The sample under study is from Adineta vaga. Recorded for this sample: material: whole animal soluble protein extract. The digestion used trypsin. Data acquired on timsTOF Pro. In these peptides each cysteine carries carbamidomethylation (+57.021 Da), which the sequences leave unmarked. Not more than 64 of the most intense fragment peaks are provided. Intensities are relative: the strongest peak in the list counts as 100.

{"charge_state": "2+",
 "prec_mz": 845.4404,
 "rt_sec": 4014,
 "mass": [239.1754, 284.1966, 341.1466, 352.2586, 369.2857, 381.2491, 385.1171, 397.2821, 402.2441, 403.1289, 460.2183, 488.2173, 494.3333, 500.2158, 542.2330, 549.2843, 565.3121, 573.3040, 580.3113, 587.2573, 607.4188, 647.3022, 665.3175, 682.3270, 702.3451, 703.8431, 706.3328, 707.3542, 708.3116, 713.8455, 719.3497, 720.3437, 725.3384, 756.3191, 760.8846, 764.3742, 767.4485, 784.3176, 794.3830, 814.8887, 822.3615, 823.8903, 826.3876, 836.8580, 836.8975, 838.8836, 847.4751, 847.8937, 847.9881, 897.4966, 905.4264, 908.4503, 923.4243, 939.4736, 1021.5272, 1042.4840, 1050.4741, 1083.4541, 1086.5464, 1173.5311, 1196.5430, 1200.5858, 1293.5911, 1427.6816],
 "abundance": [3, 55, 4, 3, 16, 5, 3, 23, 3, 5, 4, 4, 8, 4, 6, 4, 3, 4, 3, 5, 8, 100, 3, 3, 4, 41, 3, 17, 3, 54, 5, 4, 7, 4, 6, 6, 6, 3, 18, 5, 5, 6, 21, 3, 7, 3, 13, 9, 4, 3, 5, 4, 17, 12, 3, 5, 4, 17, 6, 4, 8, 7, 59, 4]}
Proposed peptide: GIILPLCESGTCTLR
Estimated confidence: 99%
Molecular formula: C71H124N20O23S2
Calculated monoisotopic mass: 1688.8590 Da
Matched intensity: 59%
Precursor neutral mass: 1688.866 Da
Order taken from the database: G1-I3, G10-T11, C12-R15
Annotation: 284.20 = b3, 369.29 = a4, 397.28 = b4, 494.33 = b5, 500.22 = int(PLCE), 542.23 = y9++, 549.28 = y4, 607.42 = b6, 647.30 = y11++, 703.84 = y12++, 707.35 = y6, 767.45 = b7, 794.38 = y7, 905.43 = y8-H2O, 923.42 = y8, 1083.45 = y9, 1196.54 = y10, 1293.59 = y11